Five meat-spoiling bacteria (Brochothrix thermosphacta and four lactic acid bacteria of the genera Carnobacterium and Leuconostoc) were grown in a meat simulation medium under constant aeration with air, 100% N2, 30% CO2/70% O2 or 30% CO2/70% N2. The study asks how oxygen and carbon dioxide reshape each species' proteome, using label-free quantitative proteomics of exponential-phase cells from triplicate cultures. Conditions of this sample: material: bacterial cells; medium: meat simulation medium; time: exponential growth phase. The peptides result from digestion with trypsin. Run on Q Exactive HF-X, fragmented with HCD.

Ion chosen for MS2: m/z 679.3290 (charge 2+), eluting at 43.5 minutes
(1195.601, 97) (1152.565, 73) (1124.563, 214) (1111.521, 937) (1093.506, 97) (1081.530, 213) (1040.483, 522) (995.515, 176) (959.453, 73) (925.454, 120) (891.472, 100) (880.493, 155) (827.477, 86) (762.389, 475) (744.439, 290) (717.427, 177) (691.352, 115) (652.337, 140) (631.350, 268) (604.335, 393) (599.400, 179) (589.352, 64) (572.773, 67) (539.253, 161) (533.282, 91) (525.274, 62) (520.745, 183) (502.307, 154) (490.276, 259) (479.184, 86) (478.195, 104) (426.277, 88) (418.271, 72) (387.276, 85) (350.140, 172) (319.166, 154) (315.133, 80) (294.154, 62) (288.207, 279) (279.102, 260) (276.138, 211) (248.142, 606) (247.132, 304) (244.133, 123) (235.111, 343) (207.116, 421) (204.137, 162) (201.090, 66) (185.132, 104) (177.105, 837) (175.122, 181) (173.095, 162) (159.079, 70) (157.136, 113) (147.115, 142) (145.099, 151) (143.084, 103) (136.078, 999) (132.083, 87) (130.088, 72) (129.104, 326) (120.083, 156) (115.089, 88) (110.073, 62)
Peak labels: 247.132 = y2 +ID, 533.282 = b5, 691.352 = b7 +AS, 762.389 = b8 +A, 925.454 = b9 +Y, 1040.483 = b10 +D, 520.745 = b10++, 1111.521 = b11 +A, 1093.506 = b11-H2O, 276.138 = int. GFA, 350.140 = int. AYD, 120.083 = imm. F, 136.078 = imm. Y
Shortlist:
1. KGFAEASAYDAID: high, 99%
PTMs: none
Calculated monoisotopic mass: 1356.6198 Da
Precursor error: +17.4 ppm
Protein match: Elongation factor Tu (tuf, A0A1D2KGU1)
Protein positions: 39-51
Organism: Brochothrix thermosphacta
Cleavage: one end was not made by the enzyme